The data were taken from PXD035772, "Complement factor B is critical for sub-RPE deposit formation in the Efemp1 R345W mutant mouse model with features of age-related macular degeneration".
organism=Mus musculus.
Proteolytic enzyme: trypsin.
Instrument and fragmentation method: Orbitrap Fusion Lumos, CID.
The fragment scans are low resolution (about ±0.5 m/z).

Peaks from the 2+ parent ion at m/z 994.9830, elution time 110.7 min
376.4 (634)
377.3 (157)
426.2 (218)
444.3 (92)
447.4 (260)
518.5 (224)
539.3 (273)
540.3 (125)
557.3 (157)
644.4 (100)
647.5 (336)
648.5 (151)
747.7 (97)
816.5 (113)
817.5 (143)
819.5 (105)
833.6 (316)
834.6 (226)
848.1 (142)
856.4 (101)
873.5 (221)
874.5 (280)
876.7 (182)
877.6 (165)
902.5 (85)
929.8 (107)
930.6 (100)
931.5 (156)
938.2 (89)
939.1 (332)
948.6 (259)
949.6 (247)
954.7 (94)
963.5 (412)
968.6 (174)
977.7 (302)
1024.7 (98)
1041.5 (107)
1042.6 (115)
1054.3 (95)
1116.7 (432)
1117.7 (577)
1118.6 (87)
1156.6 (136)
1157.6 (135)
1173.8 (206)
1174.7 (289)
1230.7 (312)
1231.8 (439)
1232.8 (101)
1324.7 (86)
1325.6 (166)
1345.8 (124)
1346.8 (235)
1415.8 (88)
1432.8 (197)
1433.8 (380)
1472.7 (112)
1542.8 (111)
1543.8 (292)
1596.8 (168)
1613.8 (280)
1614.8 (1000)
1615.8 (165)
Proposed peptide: [Acetyl]-AENSLSDGGPADSVEAAK[TMT6plex]
P(correct): 99%
Elemental formula: C79[13C]4H134N21[15N]O34
Precursor mass error: -1.1 ppm
Explained intensity: 45%
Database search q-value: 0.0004
Protein's organism: Mus musculus
Residues whose order the peaks leave open: A1-S4, P10-A11, S13-V14
Explained peaks:
  376.4 y1+
  1116.7 y9+
  647.5 y4+
  833.6 y6+
  1230.7 y11+
  1613.8 b17+
  539.3 b5-H2O+
  447.4 y2+
  948.6 y7+
  518.5 y3+
  873.5 b9+
  426.2 b4-H2O+
  1173.8 y10+
  1432.8 y13+
  1596.8 b17-NH3+
  1325.6 b14-NH3+
  557.3 b5+
  377.3 y1+ isotope
  931.5 y7-NH3+
  648.5 y4+ isotope
  1156.6 b12+
  1345.8 y12+
  816.5 b8+
  1542.8 b16+
  1041.5 b11+
  856.4 b9-NH3+
  644.4 b6+
  444.3 b4+
  1415.8 y13-NH3+
  1324.7 b14-H2O+